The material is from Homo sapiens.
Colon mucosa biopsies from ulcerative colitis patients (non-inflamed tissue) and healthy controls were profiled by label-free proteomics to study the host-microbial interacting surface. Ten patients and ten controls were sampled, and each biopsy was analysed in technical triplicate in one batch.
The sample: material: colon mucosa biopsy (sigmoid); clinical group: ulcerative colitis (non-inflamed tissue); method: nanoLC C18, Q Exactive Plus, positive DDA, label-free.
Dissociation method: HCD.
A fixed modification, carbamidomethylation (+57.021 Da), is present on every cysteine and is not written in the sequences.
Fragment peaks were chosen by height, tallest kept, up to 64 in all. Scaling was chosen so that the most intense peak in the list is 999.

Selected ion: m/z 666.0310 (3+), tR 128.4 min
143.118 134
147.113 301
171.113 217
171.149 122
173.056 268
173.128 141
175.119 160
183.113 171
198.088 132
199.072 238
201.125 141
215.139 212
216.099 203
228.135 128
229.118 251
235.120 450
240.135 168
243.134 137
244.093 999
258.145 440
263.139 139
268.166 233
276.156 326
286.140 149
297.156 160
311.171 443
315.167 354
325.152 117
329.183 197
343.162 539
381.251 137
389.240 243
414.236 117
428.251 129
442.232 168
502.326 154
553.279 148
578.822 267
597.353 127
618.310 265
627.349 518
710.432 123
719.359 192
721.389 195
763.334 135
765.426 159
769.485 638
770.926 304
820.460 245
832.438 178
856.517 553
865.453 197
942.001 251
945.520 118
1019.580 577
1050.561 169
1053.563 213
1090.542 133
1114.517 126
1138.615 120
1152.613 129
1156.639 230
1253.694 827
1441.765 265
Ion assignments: 147.113 (y1), 276.156 (y2), 389.240 (y3), 502.326 (y4), 769.485 (y7), 856.517 (y8), 1019.580 (y9), 1156.639 (y10), 578.822 (y10++), 1253.694 (y11), 627.349 (y11++), 1441.765 (y13), 721.389 (y13++), 770.926 (y14++), 820.460 (y15++), 942.001 (y18++), 229.118 (b2), 286.140 (b3), 201.125 (a2), 258.145 (a3), 143.118 (internal-AV-CO), 171.113 (internal-AV), 173.056 (internal-N[Deamidated]G), 215.139 (internal-IE-CO), 228.135 (internal-GAV), 235.120 (internal-PH), 243.134 (internal-IE), 244.093 (internal-N[Deamidated]GA), 268.166 (internal-PGL), 343.162 (internal-N[Deamidated]GAV), 381.251 (internal-PGLL)
Candidate: LN[Deamidated]GAVVSTPHYSPGLLIEK, very high, 99%
Bond coverage: 15 of 18
Species: Homo sapiens